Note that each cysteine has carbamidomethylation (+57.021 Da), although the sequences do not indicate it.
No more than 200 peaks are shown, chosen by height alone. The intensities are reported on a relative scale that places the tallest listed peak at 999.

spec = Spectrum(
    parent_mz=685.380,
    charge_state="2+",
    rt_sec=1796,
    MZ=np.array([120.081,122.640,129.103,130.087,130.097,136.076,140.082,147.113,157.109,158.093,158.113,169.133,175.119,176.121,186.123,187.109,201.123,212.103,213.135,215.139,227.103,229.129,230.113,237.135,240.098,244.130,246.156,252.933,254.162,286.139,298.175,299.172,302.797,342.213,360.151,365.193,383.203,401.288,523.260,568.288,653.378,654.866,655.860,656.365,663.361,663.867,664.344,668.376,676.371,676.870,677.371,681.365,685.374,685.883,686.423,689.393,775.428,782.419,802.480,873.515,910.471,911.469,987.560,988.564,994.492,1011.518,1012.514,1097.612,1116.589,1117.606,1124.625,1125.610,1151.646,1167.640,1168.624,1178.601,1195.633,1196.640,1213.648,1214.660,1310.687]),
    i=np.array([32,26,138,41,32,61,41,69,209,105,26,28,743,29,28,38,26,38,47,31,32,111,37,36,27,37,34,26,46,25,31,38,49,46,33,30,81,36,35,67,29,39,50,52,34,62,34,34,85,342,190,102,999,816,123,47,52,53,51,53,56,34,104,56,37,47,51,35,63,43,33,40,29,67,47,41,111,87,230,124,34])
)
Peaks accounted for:
- 157.109: y(1)-18
- 158.093: y(1)-17
- 158.113: y(1)-18 isotope
- 175.119: y(1)
- 176.121: y(1) isotope
- 212.103: int(TQ-18)
- 215.139: int(IT)
- 227.103: int(PE)
- 229.129: y(2)-17
- 230.113: int(TQ)
- 237.135: b(2)-17
- 246.156: y(2)
- 254.162: b(2)
- 299.172: int(NAI)
- 342.213: y(3)-17
- 365.193: b(3)-18
- 383.203: b(3)
- 568.288: b(5)
- 663.361: b(6)-18
- 664.344: b(6)-17
- 676.371: precursor-18^2+
- 676.870: precursor-17^2+
- 677.371: precursor-17^2+ isotope
- 681.365: b(6)
- 689.393: y(6)
- 782.419: b(7)
- 802.480: y(7)
- 873.515: y(8)
- 910.471: b(8)
- 911.469: b(8) isotope
- 987.560: y(9)
- 988.564: y(9) isotope
- 994.492: b(9)-17
- 1011.518: b(9)
- 1012.514: b(9) isotope
- 1116.589: y(10)
- 1124.625: b(10)
- 1167.640: a(11)
- 1178.601: b(11)-17
- 1195.633: b(11)
- 1196.640: b(11) isotope
- 1213.648: y(11)
- 1214.660: y(11) isotope
Leading candidate: RPENAITQTLAR [firm]
PTMs: none; Calculated monoisotopic mass: 1368.7474 Da; Share of listed intensity explained: 53%; Protein: Bifunctional protein PutA (putA, B4EYK1); Protein positions: 1113-1124; Neutral mass: 1368.745 Da

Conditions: Species listed for the study: Candida albicans and Proteus mirabilis HI4320. Sample details: strain: HI4320; medium: KBM cell culture medium; treatment: none (unconditioned medium); time: 5 h. The peptides result from digestion with trypsin. Analysis was carried out on Q Exactive HF.